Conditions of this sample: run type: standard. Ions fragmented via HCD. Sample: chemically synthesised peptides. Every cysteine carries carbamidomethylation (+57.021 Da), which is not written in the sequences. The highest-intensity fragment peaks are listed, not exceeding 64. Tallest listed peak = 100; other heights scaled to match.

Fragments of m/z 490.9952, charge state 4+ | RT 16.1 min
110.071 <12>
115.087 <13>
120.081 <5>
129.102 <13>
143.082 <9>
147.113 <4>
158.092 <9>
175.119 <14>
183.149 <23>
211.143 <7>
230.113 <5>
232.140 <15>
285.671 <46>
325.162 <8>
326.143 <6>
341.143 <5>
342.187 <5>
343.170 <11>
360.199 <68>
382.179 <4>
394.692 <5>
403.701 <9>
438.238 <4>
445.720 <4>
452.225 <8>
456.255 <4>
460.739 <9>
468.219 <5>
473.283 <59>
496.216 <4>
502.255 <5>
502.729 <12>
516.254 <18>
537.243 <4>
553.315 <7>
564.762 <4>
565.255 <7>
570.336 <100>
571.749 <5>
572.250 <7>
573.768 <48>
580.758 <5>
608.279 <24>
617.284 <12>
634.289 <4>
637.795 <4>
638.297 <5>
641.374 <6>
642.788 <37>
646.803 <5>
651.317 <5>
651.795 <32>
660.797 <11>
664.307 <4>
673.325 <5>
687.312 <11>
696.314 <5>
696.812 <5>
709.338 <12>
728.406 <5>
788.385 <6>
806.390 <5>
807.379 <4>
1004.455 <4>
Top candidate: AASEHRGPPQDSSAPLQGR 0.99
Formula: C80H129N29O29
Monoisotopic mass: 1959.9511 Da
Error: +0.3 ppm
Share of listed intensity explained: 79%
Backbone bonds with an ion: 15 of 18
Precursor neutral mass: 1959.952 Da
Residues the ladder does not order: E4-H5, R6-G7
Assigned peaks: 110.071 -> imm H, 115.087 -> a2, 143.082 -> b2, 158.092 -> y1-NH3, 175.119 -> y1, 183.149 -> int(PL-CO), 211.143 -> int(PL), 230.113 -> b3, 232.140 -> y2, 285.671 -> y5(2+), 341.143 -> b4-H2O, 342.187 -> y3-H2O, 343.170 -> y3-NH3, 360.199 -> y3, 394.692 -> b8-H2O(2+), 403.701 -> b8(2+), 452.225 -> b9(2+), 456.255 -> y4-NH3, 468.219 -> a5, 473.283 -> y4, 496.216 -> b5, 516.254 -> b10(2+), 553.315 -> y5-NH3, 564.762 -> b11-H2O(2+), 565.255 -> b11-NH3(2+), 570.336 -> y5, 573.768 -> b11(2+), 608.279 -> b12-H2O(2+), 617.284 -> b12(2+), 641.374 -> y6, 651.795 -> b13-H2O(2+), 660.797 -> b13(2+), 687.312 -> b14-H2O(2+), 696.314 -> b14(2+), 696.812 -> b14(2+) iso1, 709.338 -> b7, 728.406 -> y7, 788.385 -> b8-H2O, 806.390 -> b8